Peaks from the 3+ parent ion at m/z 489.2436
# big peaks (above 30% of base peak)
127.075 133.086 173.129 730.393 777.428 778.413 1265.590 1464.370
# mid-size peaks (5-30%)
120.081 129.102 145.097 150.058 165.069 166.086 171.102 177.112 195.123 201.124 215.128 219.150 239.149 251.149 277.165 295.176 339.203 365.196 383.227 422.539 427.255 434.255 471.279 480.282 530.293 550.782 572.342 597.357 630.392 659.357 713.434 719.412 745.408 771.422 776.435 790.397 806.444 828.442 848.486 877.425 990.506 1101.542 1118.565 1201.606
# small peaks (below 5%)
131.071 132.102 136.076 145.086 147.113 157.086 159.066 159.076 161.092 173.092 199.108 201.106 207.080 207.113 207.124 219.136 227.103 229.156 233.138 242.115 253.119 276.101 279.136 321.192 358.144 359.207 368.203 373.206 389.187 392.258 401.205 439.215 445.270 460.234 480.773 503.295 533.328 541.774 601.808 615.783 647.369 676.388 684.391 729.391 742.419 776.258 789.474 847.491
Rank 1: SLM[Oxidation]QIDDNVMRK, 99%
Mods: oxidation on M3; Elemental formula: C59H104N18O21S2; Backbone bonds with an ion: 9 of 11; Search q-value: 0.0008; Neutral mass: 1464.709 Da; Residues whose order the peaks leave open: M10-R11
Labelled peaks: y1-H2O at 129.102 | y1 at 147.113 | a2 at 173.129 | b2 at 201.124 | int. LM[Oxidation]Q at 389.187 | y10+++ at 422.539 | y3 at 434.255 | y7++ at 439.215 | y11+++ at 460.234 | y4 at 533.328 | y9-H2O++ at 550.782 | y5 at 647.369 | y7 at 877.425 | y8 at 990.506 | y9-NH3 at 1101.542 | y9 at 1118.565 | y10-CH4SO at 1201.606 | y10 at 1265.590

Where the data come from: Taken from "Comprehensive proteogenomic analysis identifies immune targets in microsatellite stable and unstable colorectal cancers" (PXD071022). The sample originates from Homo sapiens. The sample: material: primary tumor tissue (colon); clinical group: colorectal adenocarcinoma; extract: HLA class I peptides (W6/32 immunoprecipitation). No digest: the peptides were measured without adding a protease. Analysis was carried out on Orbitrap Ascend.